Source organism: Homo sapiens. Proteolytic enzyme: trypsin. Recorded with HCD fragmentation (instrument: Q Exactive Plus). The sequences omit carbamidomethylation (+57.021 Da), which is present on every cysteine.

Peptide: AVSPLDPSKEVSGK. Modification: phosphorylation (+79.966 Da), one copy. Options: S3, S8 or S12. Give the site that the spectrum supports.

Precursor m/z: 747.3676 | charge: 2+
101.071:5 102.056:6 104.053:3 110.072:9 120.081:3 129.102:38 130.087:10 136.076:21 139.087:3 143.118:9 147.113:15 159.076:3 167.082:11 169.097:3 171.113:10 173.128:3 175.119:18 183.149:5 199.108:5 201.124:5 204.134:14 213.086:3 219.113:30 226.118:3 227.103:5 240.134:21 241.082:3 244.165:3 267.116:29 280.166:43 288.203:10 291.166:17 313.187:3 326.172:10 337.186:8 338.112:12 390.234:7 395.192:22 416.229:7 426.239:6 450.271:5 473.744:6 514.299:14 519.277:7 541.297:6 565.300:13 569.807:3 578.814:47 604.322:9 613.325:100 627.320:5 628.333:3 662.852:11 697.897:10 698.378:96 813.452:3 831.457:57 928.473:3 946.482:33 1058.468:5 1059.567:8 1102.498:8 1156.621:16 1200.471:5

y11²⁺ at 578.814, y8 at 831.457 and y9 at 946.482 can be matched with the modification on S3, but not with it on S8. Fits S3, not S12: y11²⁺ at 578.814, y8 at 831.457 and y9 at 946.482. Result: site S3, AVS[Phospho]PLDPSKEVSGK.

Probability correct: 0.99
Fragment matches: y12-H3PO4²⁺ = 613.33, precursor-H3PO4²⁺ = 698.38, y8 = 831.46, y11²⁺ = 578.81, y1-H2O = 129.10, y9 = 946.48, b3-H3PO4 = 240.13, y3 = 291.17, y11 = 1156.62, y1 = 147.11, y2 = 204.13, b6-H3PO4 = 565.30, b3 = 338.11, y13-H3PO4²⁺ = 662.85, internal PLD = 326.17, b2 = 171.11, y1-NH3 = 130.09, a2 = 143.12, y10 = 1059.57, b4-H3PO4 = 337.19, y8²⁺ = 416.23, y4 = 390.23, y5 = 519.28, y9²⁺ = 473.74, immonium E = 102.06, internal PSKEV = 541.30, b5-H3PO4 = 450.27, internal PSK = 313.19, y11-H2O²⁺ = 569.81, internal PSKEVS = 628.33, y8-H2O = 813.45, y9-H2O = 928.47, internal DP = 213.09